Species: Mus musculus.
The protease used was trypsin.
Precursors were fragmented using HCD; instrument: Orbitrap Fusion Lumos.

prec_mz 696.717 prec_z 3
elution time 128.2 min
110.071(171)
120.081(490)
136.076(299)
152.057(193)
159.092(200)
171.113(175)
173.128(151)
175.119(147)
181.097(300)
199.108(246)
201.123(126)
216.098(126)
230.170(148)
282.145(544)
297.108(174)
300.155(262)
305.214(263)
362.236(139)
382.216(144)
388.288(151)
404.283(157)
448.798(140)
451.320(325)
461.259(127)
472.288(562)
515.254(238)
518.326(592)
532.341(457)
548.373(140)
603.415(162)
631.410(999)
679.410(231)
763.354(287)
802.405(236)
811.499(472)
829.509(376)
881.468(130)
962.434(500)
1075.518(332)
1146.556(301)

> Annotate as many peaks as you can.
{"631.410": "b3", "518.326": "b2", "472.288": "y4", "962.434": "y8", "811.499": "b5-H2O", "829.509": "b5", "1075.518": "y9", "1146.556": "y10", "181.097": "int(PT-H2O)", "305.214": "whole tag", "199.108": "int(PT)", "802.405": "y7", "171.113": "int(PT-CO)", "603.415": "a3", "404.283": "b1", "175.119": "y1", "216.098": "int(NT)"}

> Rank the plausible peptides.
[TMTpro]-VNLPTIALC[Carbamidomethyl]NTDSPLR
Estimated confidence: 99%

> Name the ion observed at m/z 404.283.
m/z 404.283 is identified as b1, representing the first residue (V), charge 1+.

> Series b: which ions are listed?
b1, b2, b3 and b5.

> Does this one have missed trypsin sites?
None.

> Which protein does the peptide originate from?
Small ribosomal subunit protein uS2 (Rpsa, P14206), residues 140 to 155.